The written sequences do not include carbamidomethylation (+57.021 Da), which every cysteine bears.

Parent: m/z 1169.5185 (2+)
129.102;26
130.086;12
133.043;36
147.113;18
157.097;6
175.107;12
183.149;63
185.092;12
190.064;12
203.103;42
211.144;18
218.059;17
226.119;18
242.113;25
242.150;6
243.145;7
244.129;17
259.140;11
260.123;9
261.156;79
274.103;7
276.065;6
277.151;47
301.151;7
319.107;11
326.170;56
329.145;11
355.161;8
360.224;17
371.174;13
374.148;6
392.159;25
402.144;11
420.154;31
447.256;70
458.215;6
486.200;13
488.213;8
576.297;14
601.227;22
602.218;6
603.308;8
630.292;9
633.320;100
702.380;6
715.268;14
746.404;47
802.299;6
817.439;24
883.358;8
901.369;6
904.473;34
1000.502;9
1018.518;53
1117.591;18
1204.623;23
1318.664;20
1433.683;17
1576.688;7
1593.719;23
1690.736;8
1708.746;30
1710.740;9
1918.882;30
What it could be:
1. TTGCPIDCDNSVNSALGESVNK (confident, 99%)
Elemental formula: C92H152N28O39S2
Mass error: +0.5 ppm
Cleavages seen: 19 of 21
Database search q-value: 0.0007
Taxon: Spodoptera frugiperda
Order not shown by the fragments: P5-I6
Peak annotations: 147.113 (y1 +K), 261.156 (y2 +N), 360.224 (y3 +V), 447.256 (y4 +S), 576.297 (y5 +E), 633.320 (y6 +G), 746.404 (y7 +L), 817.439 (y8 +A), 904.473 (y9 +S), 1018.518 (y10 +N), 1117.591 (y11 +V), 1204.623 (y12 +S), 1318.664 (y13 +N), 1433.683 (y14 +D), 1593.719 (y15 +C), 1708.746 (y16 +D), 1918.882 (y18 +PI), 203.103 (b2 +TT), 260.123 (b3 +G), 420.154 (b4 +C), 630.292 (b6 +PI), 129.102 (y1-H2O), 130.086 (y1-NH3), 243.145 (y2-H2O), 244.129 (y2-NH3), 1000.502 (y10-H2O), 1576.688 (y15-NH3), 1690.736 (y16-H2O), 185.092 (b2-H2O), 242.113 (b3-H2O), 402.144 (b4-H2O), 175.107 (a2), 392.159 (a4), 183.149 (internal-PI-CO), 190.064 (internal-GC-CO), 211.144 (internal-PI), 218.059 (internal-GC), 242.150 (internal-ALG), 274.103 (internal-GES), 276.065 (internal-DC), 301.151 (internal-NSV), 319.107 (internal-TGC), 326.170 (internal-PID), 371.174 (internal-CPI), 486.200 (internal-CPID), 601.227 (internal-PIDCD), 715.268 (internal-PIDCDN), 133.043 (imm(C(cam)))

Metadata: Species listed for the study: Spodoptera frugiperda and Trichoplusia ni. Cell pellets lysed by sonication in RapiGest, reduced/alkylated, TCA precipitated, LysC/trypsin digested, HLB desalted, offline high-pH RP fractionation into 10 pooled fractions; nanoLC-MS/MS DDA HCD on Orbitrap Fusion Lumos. The sample: strain: Sf21; material: cells; extract: tryptic peptides, high pH reversed-phase prefractionated; method: MaxQuant Andromeda peak list, HCD FTMS. The digesting enzyme was trypsin. The peak lists were processed by MaxQuant, which moves fragments of known charge to their 1+ m/z.